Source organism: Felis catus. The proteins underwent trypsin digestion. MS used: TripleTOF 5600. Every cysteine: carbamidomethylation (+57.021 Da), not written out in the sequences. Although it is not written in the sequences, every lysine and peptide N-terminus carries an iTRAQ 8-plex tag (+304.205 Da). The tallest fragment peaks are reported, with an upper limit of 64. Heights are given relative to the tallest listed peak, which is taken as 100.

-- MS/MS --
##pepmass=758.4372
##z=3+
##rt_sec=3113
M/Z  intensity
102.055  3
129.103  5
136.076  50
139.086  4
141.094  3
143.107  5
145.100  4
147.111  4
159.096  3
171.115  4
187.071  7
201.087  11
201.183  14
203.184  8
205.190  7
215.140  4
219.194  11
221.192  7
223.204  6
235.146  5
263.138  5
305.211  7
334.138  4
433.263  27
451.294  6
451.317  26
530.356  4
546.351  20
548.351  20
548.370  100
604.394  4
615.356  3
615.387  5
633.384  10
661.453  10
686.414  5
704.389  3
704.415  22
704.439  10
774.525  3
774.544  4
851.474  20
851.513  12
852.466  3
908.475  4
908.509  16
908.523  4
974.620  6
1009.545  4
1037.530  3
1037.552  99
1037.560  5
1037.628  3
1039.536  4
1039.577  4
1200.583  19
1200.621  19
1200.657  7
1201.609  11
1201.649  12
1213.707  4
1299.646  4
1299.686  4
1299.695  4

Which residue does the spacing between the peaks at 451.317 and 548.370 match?
The separation is 97.053, consistent with proline (P) at residue mass 97.053.

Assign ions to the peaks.
y1 451.317 | y2 548.370 | y3 661.453 | y4 774.544 | y6 974.620 | b1 433.263 | b2 546.351 | b3 633.384 | b4 704.415 | b6 908.509 | b7 1037.560 | b8 1200.621 | b9 1299.686 | y2-H2O 530.356 | b3-H2O 615.387 | b4-H2O 686.414 | internal GE 187.071 | internal AE 201.087 | internal YV 263.138 | internal FGE 334.138 | E immonium 102.055 | Y immonium 136.076 | tag ion 305.211

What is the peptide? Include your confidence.
QLSAFGEYVAEILPK
Probability: 99%

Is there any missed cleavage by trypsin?
Missed cleavages: none.

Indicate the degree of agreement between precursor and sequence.
Expected m/z 758.4382; deviation -1.4 ppm.